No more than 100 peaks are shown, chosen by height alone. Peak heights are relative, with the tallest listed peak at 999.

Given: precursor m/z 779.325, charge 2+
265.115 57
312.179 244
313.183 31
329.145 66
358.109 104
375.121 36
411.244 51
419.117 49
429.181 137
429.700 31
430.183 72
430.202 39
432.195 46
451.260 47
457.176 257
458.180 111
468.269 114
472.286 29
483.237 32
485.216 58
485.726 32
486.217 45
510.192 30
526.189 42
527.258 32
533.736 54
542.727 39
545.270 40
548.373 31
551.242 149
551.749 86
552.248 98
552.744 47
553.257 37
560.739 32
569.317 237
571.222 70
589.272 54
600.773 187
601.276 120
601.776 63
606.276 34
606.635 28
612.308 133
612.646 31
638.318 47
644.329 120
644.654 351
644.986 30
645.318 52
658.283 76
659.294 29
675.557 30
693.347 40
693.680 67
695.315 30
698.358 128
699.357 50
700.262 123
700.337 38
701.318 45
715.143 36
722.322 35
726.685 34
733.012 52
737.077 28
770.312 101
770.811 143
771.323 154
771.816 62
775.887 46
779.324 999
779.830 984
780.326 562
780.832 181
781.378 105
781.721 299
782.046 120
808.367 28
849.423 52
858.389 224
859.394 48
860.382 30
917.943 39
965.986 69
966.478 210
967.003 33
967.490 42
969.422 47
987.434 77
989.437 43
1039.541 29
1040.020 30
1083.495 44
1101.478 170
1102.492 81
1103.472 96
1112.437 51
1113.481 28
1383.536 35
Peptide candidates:
#1 C(pyrocam)VDVNEC(cam)ETGVHR 0.75
Measured neutral mass: 1556.635 Da
Explained peaks: 312.179 y2, 313.183 y2 isotope, 329.145 internal DVN, 358.109 b3, 411.244 y3, 429.181 a4, 429.700 y7++, 430.183 a4 isotope, 457.176 b4, 458.180 b4 isotope, 468.269 y4, 485.216 y8-H2O++, 542.727 y9-NH3++, 551.242 y9++, 551.749 y9++ isotope, 552.248 y9++ 2nd isotope, 569.317 y5, 571.222 b5, 600.773 y10++, 601.276 y10++ isotope, 601.776 y10++ 2nd isotope, 658.283 y11++, 698.358 y6, 699.357 y6 isotope, 700.262 b6, 770.312 prec-H2O++, 770.811 prec-NH3++, 779.324 prec++, 779.830 prec++ isotope, 780.326 prec++ 2nd isotope, 780.832 prec++ 3rd isotope, 858.389 y7, 859.394 y7 isotope, 969.422 y8-H2O, 987.434 y8, 1101.478 y9, 1383.536 b12

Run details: In terms of species, the sample is from Ovis aries. enzyme=trypsin. The measurements were made on timsTOF Pro.